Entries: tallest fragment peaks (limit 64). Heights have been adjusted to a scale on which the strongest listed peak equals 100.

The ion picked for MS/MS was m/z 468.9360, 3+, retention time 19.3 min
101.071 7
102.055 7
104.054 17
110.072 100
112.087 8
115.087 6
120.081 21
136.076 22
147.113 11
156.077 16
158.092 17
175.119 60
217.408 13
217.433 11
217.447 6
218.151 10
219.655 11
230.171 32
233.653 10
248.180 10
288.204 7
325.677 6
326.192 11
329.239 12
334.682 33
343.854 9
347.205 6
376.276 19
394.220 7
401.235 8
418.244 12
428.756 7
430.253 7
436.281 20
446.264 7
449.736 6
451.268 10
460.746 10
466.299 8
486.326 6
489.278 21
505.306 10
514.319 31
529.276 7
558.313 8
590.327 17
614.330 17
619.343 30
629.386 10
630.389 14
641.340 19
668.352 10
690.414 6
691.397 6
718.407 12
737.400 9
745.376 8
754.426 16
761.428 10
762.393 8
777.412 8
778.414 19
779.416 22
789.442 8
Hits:
- [TMT6plex]-NGLHLSEHIR [near certain, 99%]
PTMs: a TMT 6/10/11-plex tag on the N-terminus; Intensity explained: 37%; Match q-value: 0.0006; Source protein: Neurolysin, mitochondrial (Nln, P42676); Residues: 176-185; Organism: Rattus norvegicus; Measured neutral mass: 1403.786 Da
Identified fragments: H immonium = 110.072, y1 = 175.119, intact tag = 230.171, b3 = 514.319, y5 = 641.340, y1-NH3 = 158.092, y6 = 754.426, b4 2+ = 326.192, int. LHLS = 451.268, y6-NH3 = 737.400, R-NH3 immonium = 112.087, b2 = 401.235, E immonium = 102.055, y2 = 288.204, a3 = 486.326
Probable co-eluting peptide: [TMT6plex]-VHSDFTAAATR/3 at m/z 468.92, with y3 = 347.205, y4 = 418.244, b2 = 466.299, y5 = 489.278, y6 = 590.327

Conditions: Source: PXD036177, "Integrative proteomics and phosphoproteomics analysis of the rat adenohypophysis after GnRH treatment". Species: Rattus norvegicus. Sample details: material: adenohypophysis; multiplexed conditions: negative control and GnRH (gonadorelin) treated. The protease used was trypsin. Fragmentation: HCD; instrument: Q Exactive HF.